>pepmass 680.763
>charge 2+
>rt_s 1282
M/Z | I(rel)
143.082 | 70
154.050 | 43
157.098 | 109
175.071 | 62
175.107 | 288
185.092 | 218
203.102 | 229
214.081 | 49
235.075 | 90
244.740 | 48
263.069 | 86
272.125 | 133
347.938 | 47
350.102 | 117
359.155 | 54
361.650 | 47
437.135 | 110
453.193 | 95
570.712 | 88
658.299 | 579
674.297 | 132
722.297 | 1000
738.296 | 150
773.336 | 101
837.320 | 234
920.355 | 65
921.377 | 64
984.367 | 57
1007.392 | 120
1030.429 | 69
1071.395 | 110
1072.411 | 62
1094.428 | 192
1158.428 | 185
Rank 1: TTSSM[+15.9949]DPGDMM[+15.9949]R
Chance of being right: 0.50
Not ruled out: TTSSM[+15.9949]DPGDM[+15.9949]MR, 0.50
Protein match: MAP/microtubule affinity-regulating kinase 3 (MARK3, P27448); Position in protein: 666-677; Measured neutral mass: 1359.511 Da
Fragment annotation under the best match: internal-SS at 175.071; a2 at 175.107; b2-H2O at 185.092; b2 at 203.102; internal-SM[+15.9949] at 235.075; internal-M[+15.9949]D at 263.069; b3-H2O at 272.125; internal-SM[+15.9949]D at 350.102; b4-H2O at 359.155; y6^2 at 361.650; internal-SSM[+15.9949]D at 437.135; y3 at 453.193; y10-H2O^2 at 570.712; y6-CH4SO at 658.299; y6 at 722.297; y7 at 837.320; y8-CH4SO at 920.355; y8 at 984.367; y9-CH4SO at 1007.392; y9 at 1071.395; y10-CH4SO at 1094.428; y10 at 1158.428

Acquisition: Material from Homo sapiens was analysed. Conditions of this sample: strain: HAP1; material: cells; dose: 5 µM; time: 4 hours; extract: diGly (ubiquitin remnant) peptide enrichment. Protease used: trypsin. Run on Q Exactive Plus, fragmented with HCD.